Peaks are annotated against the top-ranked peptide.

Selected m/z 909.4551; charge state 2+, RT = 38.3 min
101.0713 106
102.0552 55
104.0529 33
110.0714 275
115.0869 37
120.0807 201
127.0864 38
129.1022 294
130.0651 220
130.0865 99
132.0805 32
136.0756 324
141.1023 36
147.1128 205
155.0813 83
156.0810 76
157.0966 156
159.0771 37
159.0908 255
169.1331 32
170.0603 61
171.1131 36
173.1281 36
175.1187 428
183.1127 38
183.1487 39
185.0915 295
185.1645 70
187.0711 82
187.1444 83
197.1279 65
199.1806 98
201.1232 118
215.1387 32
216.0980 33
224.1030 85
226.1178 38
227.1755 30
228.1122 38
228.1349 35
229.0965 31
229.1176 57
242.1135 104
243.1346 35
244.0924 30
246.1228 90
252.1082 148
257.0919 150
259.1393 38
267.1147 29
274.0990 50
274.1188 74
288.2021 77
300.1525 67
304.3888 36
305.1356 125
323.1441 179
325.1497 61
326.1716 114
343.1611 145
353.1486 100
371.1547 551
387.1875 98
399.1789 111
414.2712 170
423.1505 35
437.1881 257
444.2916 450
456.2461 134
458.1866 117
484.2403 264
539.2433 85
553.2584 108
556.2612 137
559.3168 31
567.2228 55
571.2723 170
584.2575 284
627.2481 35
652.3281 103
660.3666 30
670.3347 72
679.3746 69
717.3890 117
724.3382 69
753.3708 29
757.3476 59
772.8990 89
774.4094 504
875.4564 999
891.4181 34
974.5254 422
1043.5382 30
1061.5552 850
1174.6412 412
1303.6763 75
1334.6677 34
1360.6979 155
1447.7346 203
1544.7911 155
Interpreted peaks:
| m/z | ion |
|---|---|
| 175.1187 | y1+ |
| 288.2021 | y2+ |
| 444.2916 | y4+ |
| 559.3168 | y5+ |
| 660.3666 | y6+ |
| 717.3890 | y7+ |
| 774.4094 | y8+ |
| 875.4564 | y9+ |
| 974.5254 | y10+ |
| 1061.5552 | y11+ |
| 1174.6412 | y12+ |
| 1303.6763 | y13+ |
| 1360.6979 | y14+ |
| 1447.7346 | y15+ |
| 1544.7911 | y16+ |
| 772.8990 | y16++ |
| 274.1188 | b2+ |
| 757.3476 | b7+ |
| 1043.5382 | y11-H2O+ |
| 246.1228 | a2+ |
| 129.1022 | GV-CO internal |
| 157.0966 | GV internal |
| 159.0771 | TG internal |
| 173.1281 | LS-CO internal |
| 183.1127 | LS-H2O internal |
| 185.0915 | SP internal |
| 187.0711 | GE internal |
| 201.1232 | LS internal |
| 215.1387 | EL-CO internal |
| 216.0980 | TGG internal |
| 224.1030 | PSG-H2O internal |
| 242.1135 | PSG internal |
| 243.1346 | EL internal |
| 300.1525 | GEL internal |
| 371.1547 | PSGE internal |
| 387.1875 | SGEL internal |
| 484.2403 | PSGEL internal |
| 571.2723 | PSGELS internal |
| 102.0552 | Imm-E |
| 159.0908 | Imm-W |
Call: WSPSGELSVTGGTDGVLR [confident, 99%]
PTMs: none
Monoisotopic mass: 1816.8955 Da
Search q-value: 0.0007
From protein: Uncharacterized protein (PCOR1329_LOCUS41158, A0ABN9TPU9)
Neutral mass: 1816.896 Da

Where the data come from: Sample from Prorocentrum donghaiense. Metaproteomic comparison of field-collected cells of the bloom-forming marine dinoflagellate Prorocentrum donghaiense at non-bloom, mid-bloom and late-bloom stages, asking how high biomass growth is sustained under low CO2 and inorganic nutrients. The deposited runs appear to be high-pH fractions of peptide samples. The sample: material: cells (field phytoplankton); setting: coastal sea, dinoflagellate bloom area; extract: tryptic peptides, high-pH reversed-phase fraction. Digestion enzyme: trypsin. Precursors were fragmented using HCD; instrument: Q Exactive HF.